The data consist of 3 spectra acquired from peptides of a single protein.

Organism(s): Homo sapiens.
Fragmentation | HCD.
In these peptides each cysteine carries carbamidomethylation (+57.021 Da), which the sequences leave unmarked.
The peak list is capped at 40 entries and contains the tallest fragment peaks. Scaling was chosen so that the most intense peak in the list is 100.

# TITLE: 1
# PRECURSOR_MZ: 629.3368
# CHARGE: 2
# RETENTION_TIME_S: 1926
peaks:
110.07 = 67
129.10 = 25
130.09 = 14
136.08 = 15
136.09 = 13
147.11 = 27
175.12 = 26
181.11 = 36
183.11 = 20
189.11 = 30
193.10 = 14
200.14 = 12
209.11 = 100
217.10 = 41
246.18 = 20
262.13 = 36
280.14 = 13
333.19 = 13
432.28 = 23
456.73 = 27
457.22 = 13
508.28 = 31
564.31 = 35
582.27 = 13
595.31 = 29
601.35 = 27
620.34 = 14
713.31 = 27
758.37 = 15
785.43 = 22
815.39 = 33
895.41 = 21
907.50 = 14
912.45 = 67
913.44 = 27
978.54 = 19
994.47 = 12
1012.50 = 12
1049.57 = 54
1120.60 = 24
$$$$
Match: HAAASSGMISVVK
Chance of being right: 99%
Fragment matches:
imm(H): 110.07
y(1)-H2O: 129.10
y(1)-NH3: 130.09
y(1): 147.11
a(2): 181.11
b(2): 209.11
y(2): 246.18
b(3)-H2O: 262.13
b(3): 280.14
y(4): 432.28
b(7): 582.27
prec-H2O++: 620.34
b(8): 713.31
b(10)-H2O: 895.41
y(9): 907.50
y(10): 978.54
b(11)-H2O: 994.47
b(11): 1012.50
y(11): 1049.57
y(12): 1120.60

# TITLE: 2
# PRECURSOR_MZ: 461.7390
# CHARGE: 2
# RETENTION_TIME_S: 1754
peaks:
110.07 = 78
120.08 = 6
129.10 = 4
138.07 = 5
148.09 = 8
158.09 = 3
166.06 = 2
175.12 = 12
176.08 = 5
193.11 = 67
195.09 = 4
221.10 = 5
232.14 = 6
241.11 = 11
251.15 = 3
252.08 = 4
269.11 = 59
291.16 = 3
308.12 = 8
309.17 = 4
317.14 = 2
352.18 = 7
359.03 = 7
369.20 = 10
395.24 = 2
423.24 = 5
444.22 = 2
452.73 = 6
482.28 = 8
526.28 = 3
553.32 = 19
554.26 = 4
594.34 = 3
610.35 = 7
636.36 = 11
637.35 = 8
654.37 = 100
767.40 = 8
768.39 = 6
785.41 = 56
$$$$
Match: HMTALHGR
Chance of being right: 99%
Fragment matches:
imm(H): 110.07
y(1)-NH3: 158.09
y(1): 175.12
int(HG): 195.09
y(2): 232.14
a(2): 241.11
int(LH): 251.15
b(2): 269.11
y(3)-NH3: 352.18
y(3): 369.20
int(TALH): 423.24
prec-H2O++: 452.73
y(4): 482.28
y(5): 553.32
y(6)-H2O: 636.36
y(6)-NH3: 637.35
y(6): 654.37
y(7)-H2O: 767.40
y(7)-NH3: 768.39
y(7): 785.41

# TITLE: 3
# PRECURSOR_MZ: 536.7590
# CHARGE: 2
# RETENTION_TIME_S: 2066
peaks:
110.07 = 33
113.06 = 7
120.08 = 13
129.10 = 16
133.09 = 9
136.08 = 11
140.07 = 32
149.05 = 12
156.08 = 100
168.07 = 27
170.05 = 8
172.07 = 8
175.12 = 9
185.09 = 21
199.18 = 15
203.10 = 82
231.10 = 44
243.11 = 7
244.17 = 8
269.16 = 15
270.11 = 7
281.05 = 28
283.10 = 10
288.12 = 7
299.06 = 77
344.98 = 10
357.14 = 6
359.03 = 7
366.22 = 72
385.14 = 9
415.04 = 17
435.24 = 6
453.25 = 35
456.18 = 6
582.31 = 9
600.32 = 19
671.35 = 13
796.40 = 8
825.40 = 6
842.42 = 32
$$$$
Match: TEGNAFSPLH
Chance of being right: 99%
Fragment matches:
imm(H): 110.07
imm(F): 120.08
y(1): 156.08
int(GN): 172.07
int(SP): 185.09
a(2): 203.10
b(2): 231.10
int(GNA): 243.11
y(2): 269.16
b(3)-H2O: 270.11
b(3): 288.12
y(3): 366.22
b(4)-NH3: 385.14
y(4)-H2O: 435.24
y(4): 453.25
y(5)-H2O: 582.31
y(5): 600.32
y(6): 671.35
y(8): 842.42

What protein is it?
Serine/threonine-protein phosphatase 6 regulatory ankyrin repeat subunit A (ANKRD28, O15084).

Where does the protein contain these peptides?
HAAASSGMISVVK (211-223), HMTALHGR (311-318), TEGNAFSPLH (784-793).

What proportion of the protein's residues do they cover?
In residues: 31 of 1053, or 3%.